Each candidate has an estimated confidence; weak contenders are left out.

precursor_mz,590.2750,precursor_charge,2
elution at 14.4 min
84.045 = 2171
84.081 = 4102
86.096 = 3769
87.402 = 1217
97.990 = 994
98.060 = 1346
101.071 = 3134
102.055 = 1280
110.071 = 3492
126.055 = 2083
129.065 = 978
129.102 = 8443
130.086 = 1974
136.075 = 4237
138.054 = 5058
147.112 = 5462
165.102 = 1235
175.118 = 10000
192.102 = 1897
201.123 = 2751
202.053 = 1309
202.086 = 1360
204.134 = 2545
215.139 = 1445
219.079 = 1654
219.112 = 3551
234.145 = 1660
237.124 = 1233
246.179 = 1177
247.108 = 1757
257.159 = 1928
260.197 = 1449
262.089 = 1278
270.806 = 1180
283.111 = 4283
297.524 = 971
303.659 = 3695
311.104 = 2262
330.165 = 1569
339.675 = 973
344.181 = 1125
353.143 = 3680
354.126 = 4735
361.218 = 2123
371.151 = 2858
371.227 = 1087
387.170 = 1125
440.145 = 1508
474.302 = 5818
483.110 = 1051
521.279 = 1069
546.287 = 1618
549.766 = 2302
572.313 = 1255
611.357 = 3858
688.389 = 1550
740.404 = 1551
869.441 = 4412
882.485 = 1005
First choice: M[Oxidation]YEEHLK[Carboxymethyl]R (likely, 75%)
Measured neutral mass: 1178.535 Da
Ion assignments:
84.05	imm. E-18
86.10	imm. L/I
102.06	imm. E
110.07	imm. H
136.08	imm. Y
175.12	y1
247.11	b2-64
283.11	a2
311.10	b2
361.22	y2
440.15	b3
474.30	y3
611.36	y4
740.40	y5
869.44	y6

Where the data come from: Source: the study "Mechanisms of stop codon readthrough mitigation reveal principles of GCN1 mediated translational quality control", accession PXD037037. Species listed for the study: Caenorhabditis elegans and Homo sapiens. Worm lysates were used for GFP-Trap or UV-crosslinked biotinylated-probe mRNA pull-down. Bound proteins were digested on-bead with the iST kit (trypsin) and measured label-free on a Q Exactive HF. Protease used: trypsin. Instrument: Q Exactive HF (fragmentation by HCD).